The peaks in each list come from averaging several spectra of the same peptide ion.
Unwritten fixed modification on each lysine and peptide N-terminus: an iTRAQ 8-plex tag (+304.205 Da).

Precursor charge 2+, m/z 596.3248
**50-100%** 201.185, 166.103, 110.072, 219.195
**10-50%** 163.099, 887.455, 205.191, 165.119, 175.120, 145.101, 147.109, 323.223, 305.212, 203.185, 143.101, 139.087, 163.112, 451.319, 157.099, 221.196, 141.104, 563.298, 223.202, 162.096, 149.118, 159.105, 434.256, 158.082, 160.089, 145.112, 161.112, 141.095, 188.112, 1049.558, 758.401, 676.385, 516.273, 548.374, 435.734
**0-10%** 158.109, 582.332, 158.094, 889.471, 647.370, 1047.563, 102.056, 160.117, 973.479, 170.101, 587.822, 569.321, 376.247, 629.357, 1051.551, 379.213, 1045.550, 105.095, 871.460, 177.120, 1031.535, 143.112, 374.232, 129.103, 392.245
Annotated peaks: y1 175.120, y3 379.213, y4 516.273, y5 629.357, y6 758.401, b1 434.256, b2 563.298, b3 676.385, b5++ 435.734, y1-NH3 158.094, parent-NH3++ 587.822, immonium E 102.056, immonium H 110.072, whole tag 305.212
Sequences that fit:
1. EEIHGFR	near certain, 99%
Formula: C46[13C]7H82N15[15N]O15; Calculated mass: 1190.6351 Da; Protein match: Dye-decolorizing peroxidase YfeX (yfeX, P76536); Protein positions: 125-131

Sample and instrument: Species: Escherichia coli. Acquired with HCD fragmentation.